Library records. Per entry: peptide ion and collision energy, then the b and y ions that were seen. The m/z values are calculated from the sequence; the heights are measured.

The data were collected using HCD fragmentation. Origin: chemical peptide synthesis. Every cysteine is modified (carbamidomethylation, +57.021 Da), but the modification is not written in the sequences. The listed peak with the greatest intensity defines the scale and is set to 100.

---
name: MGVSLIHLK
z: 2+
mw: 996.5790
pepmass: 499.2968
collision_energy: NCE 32
ions:
  - [866.546, 77.9, "y8"]
  - [851.481, 2.1, "b8"]
  - [809.524, 20.8, "y7"]
  - [738.397, 3.9, "b7"]
  - [710.456, 100.0, "y6"]
  - [623.424, 20.6, "y5"]
  - [601.338, 0.8, "b6"]
  - [510.340, 20.5, "y4"]
  - [488.254, 1.7, "b5"]
  - [433.777, 7.5, "y8++"]
  - [405.266, 7.6, "y7++"]
  - [397.256, 32.4, "y3"]
  - [375.170, 3.0, "b4"]
  - [369.702, 0.5, "b7++"]
  - [355.732, 4.5, "y6++"]
  - [312.216, 1.2, "y5++"]
  - [288.138, 15.8, "b3"]
  - [260.197, 10.1, "y2"]
  - [189.069, 60.2, "b2"]
  - [147.113, 6.5, "y1"]

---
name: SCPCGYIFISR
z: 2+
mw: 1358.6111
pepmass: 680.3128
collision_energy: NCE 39
ions:
  - [1112.556, 100.0, "y9"]
  - [1015.503, 69.6, "y8"]
  - [855.472, 67.6, "y7"]
  - [798.451, 13.7, "y6"]
  - [635.388, 23.0, "y5"]
  - [556.781, 7.7, "y9++"]
  - [522.303, 28.1, "y4"]
  - [375.235, 7.8, "y3"]
  - [262.151, 11.1, "y2"]
  - [248.070, 18.7, "b2"]
  - [175.119, 19.8, "y1"]

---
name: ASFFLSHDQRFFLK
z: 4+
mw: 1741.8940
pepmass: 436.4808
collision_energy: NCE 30
ions:
  - [1177.611, 2.7, "y9"]
  - [953.520, 18.8, "y7"]
  - [838.493, 17.7, "y6"]
  - [719.385, 87.8, "y11++"]
  - [645.851, 91.5, "y10++"]
  - [589.309, 100.0, "y9++"]
  - [554.334, 2.9, "y4"]
  - [545.793, 41.4, "y8++"]
  - [479.926, 13.5, "y11+++"]
  - [453.213, 7.7, "b4"]
  - [453.211, 7.7, "b8++"]
  - [430.903, 3.8, "y10+++"]
  - [419.750, 29.6, "y6++"]
  - [407.265, 2.6, "y3"]
  - [260.197, 15.1, "y2"]
  - [204.136, 2.1, "y3++"]
  - [159.076, 26.5, "b2"]
  - [147.113, 43.0, "y1"]